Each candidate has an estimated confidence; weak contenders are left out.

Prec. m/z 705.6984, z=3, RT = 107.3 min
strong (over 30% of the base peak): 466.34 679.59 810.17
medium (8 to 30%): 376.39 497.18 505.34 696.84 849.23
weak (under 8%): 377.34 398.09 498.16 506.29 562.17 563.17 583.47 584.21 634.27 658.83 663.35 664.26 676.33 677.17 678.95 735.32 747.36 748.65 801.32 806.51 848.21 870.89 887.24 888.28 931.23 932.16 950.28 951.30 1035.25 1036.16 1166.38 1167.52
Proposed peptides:
- (ac)-VQQVPENISFPAEEEK(tmt)	almost certain, 99%
PTMs: acetylation on the N-terminus and a TMT 6/10/11-plex tag on K16; Calculated monoisotopic mass: 2114.0735 Da; Explained intensity: 42%; Backbone bonds with an ion: 8 of 15; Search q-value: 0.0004; Source protein: Isoleucine--tRNA ligase, cytoplasmic (Iars1, Q8BU30); Neutral mass: 2114.073 Da; Order not fixed by the main ion series: V1-Q3, P5-E6, N7-I8, S9-F10, P11-E13
Labelled peaks:
y12^2: 810.17
y6^2: 466.34
y10^2: 696.84
y1: 376.39
b4: 497.18
y2: 505.34
b4 iso1: 498.16
y1 iso1: 377.34
y3: 634.27
b8: 950.28
b3: 398.09

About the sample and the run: Sample: Mus musculus. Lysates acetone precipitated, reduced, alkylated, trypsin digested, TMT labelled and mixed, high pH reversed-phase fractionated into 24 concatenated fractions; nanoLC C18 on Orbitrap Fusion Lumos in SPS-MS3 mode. The protease here was trypsin. Method used for fragmentation: CID. Fragment masses are of low resolution, good to about 0.5 m/z.